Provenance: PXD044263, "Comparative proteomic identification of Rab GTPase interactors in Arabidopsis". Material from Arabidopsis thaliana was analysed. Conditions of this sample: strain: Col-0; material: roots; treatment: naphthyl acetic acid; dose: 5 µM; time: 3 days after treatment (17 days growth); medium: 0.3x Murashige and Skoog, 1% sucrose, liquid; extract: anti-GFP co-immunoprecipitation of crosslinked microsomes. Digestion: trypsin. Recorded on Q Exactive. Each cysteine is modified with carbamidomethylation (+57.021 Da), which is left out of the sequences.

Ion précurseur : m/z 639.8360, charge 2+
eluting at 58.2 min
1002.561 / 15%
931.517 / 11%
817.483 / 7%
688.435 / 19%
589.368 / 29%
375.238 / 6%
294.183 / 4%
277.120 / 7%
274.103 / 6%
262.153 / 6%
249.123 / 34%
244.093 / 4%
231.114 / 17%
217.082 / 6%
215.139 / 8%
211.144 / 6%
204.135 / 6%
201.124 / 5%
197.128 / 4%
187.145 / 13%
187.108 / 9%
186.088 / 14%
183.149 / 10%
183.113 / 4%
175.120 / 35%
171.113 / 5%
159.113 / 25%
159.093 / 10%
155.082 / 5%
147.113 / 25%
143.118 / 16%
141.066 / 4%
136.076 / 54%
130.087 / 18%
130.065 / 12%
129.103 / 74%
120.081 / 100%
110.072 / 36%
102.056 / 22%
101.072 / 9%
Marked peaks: y1 +R 175.120, y2 +S 262.153, y3 +L 375.238, y5 +TL 589.368, y6 +V 688.435, y7 +E 817.483, y8 +N 931.517, y9 +A 1002.561, b2 +EF 277.120, a1 102.056, a2 249.123, internal VT-H2O 183.113, internal AN 186.088, internal TL-CO 187.145, internal TL-H2O 197.128, internal VT 201.124, internal TL 215.139, internal NE 244.093, imm(F) 120.081
Proposed peptides:
1. EFANEVTLLSR [confident, 99%]
Elemental formula: C56H91N15O19
Error: -3.2 ppm
Matched intensity: 49%
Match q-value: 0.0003
Observed mass: 1277.657 Da